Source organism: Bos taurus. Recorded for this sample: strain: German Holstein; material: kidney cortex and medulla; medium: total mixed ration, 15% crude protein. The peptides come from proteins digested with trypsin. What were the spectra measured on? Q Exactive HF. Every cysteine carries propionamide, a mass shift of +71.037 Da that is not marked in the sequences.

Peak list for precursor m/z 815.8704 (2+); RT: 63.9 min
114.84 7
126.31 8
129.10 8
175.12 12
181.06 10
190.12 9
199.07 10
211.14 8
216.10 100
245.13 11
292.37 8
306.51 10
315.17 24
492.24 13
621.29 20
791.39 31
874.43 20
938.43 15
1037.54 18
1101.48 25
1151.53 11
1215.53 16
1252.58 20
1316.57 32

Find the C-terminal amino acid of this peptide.
That is arginine (R).

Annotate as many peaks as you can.
175.12 -> y1, 492.24 -> y3, 621.29 -> y4, 791.39 -> y6, 938.43 -> y7, 1101.48 -> y8, 1215.53 -> y9, 1316.57 -> y10, 216.10 -> b2, 315.17 -> b3, 1151.53 -> y9-CH4SO, 1252.58 -> y10-CH4SO, 199.07 -> b2-NH3

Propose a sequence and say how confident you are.
* SQVTNYM(ox)GIEWMR - 0.99

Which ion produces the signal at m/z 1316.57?
m/z 1316.57 is due to y10, that is, the last 10 residues (TNYMGIEWMR), charge 1+.

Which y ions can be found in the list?
y1, y3, y4, y6, y7, y8, y9 and y10.